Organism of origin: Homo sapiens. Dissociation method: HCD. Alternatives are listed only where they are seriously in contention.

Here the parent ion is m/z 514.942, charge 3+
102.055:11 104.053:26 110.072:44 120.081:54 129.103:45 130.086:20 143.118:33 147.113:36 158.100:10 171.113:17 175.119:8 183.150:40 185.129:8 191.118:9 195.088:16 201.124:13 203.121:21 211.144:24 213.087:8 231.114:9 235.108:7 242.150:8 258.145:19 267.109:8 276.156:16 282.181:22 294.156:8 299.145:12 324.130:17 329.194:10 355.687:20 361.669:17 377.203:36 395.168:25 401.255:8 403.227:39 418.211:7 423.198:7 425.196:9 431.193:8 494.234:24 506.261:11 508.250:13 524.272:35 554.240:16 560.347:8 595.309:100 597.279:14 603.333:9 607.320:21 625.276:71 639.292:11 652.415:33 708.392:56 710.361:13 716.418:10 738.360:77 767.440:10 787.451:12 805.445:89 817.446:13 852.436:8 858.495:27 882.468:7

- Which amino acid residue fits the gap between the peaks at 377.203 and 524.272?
  They sit 147.069 apart, and that matches phenylalanine (F) (residue mass 147.068).

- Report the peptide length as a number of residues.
  14 residues in total.

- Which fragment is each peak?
  y5 (595.309), y7 (805.445), b7 (738.360), b6 (625.276), y6 (708.392), immonium F (120.081), y1-H2O (129.103), immonium H (110.072), int. LP-CO (183.150), y7++ (403.227), y1 (147.113), y3 (377.203), y4 (524.272), immonium M (104.053), int. GHEA (395.168), int. LP (211.144), int. ALP (282.181), a2 (203.121), y1-NH3 (130.086), y2-H2O (258.145), int. GHE (324.130), b5 (554.240), int. GH (195.088), y2 (276.156), a6 (597.279), a7 (710.361), immonium E (102.055), y4-H2O (506.261), b2 (231.114), b4 (425.196), int. AL (185.129), int. VGH (294.156), int. HE (267.109), b8++ (418.211), int. VGHE (423.198)

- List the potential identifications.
  MVGHEALPLAFTQ(deam)K - fairly high

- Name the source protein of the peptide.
  Immunoglobulin alpha-2 heavy chain (P0DOX2), residues 416 to 429 (not unique: other genes encoding it, 2).

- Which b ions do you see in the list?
  b2, b4, b5, b6, b7 and b8.